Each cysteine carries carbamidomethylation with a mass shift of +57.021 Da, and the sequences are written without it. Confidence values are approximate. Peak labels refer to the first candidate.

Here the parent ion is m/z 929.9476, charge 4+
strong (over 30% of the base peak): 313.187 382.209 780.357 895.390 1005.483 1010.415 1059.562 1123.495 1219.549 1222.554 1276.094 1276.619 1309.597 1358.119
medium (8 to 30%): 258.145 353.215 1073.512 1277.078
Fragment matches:
258.15 internal-EK
313.19 b3
382.21 b4-H2O
780.36 y6
895.39 y7
1010.42 y8
1073.51 y27+++
1123.50 y9
1222.55 y10
1309.60 y11
Peptide candidates:
1) ALQSVATFDAYIYEKLEQEAHSVLDDYENQAR (confidence 90%)
Modifications: none; Molecular formula: C164H246N42O57; Precursor error: -0.8 ppm; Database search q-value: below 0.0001; Source protein: Universal stress protein (IGS65_009305, A0AAX1K329); Protein positions: 45-76; Order not shown by the fragments: A1-Q3, S4-V5, A6-H21, Y27-R32

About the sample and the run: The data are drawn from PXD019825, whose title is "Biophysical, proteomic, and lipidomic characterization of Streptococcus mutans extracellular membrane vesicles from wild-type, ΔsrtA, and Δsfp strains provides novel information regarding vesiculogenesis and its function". This sample is of Streptococcus mutans serotype C origin. Experimental condition: material: cytoplasmic membrane; medium: Terleckyj defined medium; genotype: sfp deletion. The proteins underwent trypsin digestion. The mass spectrometer was Q Exactive HF.